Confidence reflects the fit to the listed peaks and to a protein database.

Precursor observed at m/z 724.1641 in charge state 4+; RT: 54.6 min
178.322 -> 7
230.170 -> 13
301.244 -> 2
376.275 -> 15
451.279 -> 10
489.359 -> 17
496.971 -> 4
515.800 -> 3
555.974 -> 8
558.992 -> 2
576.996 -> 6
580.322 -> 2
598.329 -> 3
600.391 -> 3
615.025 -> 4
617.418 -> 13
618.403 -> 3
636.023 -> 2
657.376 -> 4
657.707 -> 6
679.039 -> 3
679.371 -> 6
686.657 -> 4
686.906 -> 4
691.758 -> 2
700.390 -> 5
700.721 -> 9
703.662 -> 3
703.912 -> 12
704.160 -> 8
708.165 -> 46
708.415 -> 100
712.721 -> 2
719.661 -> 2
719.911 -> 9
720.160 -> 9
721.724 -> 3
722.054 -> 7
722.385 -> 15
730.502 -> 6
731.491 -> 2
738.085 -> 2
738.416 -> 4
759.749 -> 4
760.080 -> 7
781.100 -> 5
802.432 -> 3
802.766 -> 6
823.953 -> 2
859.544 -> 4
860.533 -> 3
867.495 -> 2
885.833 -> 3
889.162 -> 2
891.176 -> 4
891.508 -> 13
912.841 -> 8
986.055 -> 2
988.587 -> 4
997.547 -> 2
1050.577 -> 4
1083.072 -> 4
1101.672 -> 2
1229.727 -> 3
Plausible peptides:
- [TMT6plex]-AQK[TMT6plex]DEEK[TMT6plex]M[Oxidation]EIQ[Deamidated]EIQLK[TMT6plex], probability 0.80
- [TMT6plex]-AQK[TMT6plex]DEEK[TMT6plex]M[Oxidation]EIQEIQLK[TMT6plex] as its M+1 isotope, probability 0.15
Protein's organism: Mus musculus
Fragment annotation for the leading candidate: intact tag at 230.170 | y_1 at 376.275 | b_4 2+ at 451.279 | y_2 at 489.359 | b_5 2+ at 515.800 | b_6 2+ at 580.322 | b_9 3+ at 598.329 | y_3-NH3 at 600.391 | y_3 at 617.418 | b_10 3+ at 636.023 | b_11 3+ at 679.039 | b_11 3+ isotope at 679.371 | precursor-CH4SO 4+ at 708.165 | precursor-CH4SO 4+ isotope at 708.415 | precursor-H2O 4+ at 719.661 | precursor-NH3 4+ at 719.911 | precursor-NH3 4+ isotope at 720.160 | b_12 3+ at 722.054 | b_12 3+ isotope at 722.385 | y_4 at 730.502 | b_13 3+ at 759.749 | b_13 3+ isotope at 760.080 | b_14 3+ at 802.432 | b_14 3+ isotope at 802.766 | b_8-NH3 2+ at 823.953 | y_5 at 859.544 | y_6 at 988.587 | y_7 at 1101.672

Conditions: The biological source of the sample is Mus musculus. Sample conditions: strain: C57BL/6J; material: quadriceps muscle; extract: TiO2 phosphopeptide enrichment (acetyl-lysine flow-through); sex: female; mixed groups: young, aged, aged + Corylin, pooled reference. Digestion of the proteins employed trypsin. Data were collected on Orbitrap Fusion Lumos.